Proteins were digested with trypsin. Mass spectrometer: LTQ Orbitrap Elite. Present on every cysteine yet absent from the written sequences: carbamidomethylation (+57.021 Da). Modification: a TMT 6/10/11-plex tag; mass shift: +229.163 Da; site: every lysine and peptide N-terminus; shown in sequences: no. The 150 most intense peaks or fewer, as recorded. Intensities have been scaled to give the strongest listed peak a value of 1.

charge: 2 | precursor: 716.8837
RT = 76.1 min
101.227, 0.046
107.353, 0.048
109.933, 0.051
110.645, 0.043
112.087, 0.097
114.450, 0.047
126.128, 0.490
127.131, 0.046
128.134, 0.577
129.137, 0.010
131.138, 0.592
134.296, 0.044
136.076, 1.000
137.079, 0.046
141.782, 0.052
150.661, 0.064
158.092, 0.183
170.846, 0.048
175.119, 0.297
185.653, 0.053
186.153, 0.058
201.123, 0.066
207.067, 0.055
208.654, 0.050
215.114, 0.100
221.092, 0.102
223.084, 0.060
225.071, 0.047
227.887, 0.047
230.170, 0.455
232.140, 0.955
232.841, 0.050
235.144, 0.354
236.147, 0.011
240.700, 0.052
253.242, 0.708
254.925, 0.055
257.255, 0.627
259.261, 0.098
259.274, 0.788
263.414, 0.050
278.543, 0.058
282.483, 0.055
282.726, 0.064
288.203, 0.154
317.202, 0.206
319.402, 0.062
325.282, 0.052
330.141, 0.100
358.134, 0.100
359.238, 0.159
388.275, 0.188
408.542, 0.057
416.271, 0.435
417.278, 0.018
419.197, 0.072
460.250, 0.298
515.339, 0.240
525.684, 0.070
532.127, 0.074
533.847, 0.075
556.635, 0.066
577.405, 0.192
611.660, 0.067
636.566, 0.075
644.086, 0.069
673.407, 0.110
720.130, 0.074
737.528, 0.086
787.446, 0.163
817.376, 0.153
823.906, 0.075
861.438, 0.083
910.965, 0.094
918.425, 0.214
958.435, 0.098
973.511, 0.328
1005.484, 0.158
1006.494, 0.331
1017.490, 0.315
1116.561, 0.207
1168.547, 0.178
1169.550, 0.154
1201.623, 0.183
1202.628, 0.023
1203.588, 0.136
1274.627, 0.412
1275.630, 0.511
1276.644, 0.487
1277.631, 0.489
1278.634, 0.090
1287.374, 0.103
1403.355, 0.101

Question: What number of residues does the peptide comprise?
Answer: Peptide length = 13 residues.

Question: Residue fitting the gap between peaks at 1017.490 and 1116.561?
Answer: That is a gap of 99.071, so it matches valine (V) (residue mass 99.068).

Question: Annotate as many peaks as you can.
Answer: {"175.119": "y1 +R", "232.140": "y2 +G", "460.250": "y4 +ID", "817.376": "y9", "918.425": "y10 +T", "1017.490": "y11 +V", "1116.561": "y12 +V", "317.202": "b1 +S", "416.271": "b2 +V", "515.339": "b3 +V", "673.407": "b5 +TG", "787.446": "b7 +GG", "973.511": "b9 +AD", "1201.623": "b11 +ID", "158.092": "y1-NH3", "215.114": "y2-NH3", "330.141": "y3-NH3", "388.275": "a2", "112.087": "R-NH3 immonium", "230.170": "tag ion", "126.128": "reporter ion", "127.131": "reporter ion", "128.134": "reporter ion", "129.137": "reporter ion", "131.138": "reporter ion", "417.278": "b2 isotope", "1202.628": "b11 isotope"}

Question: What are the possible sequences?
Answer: SVVTGGGADIDGR
Certainty: near certain, 99%
Alternatives: nothing close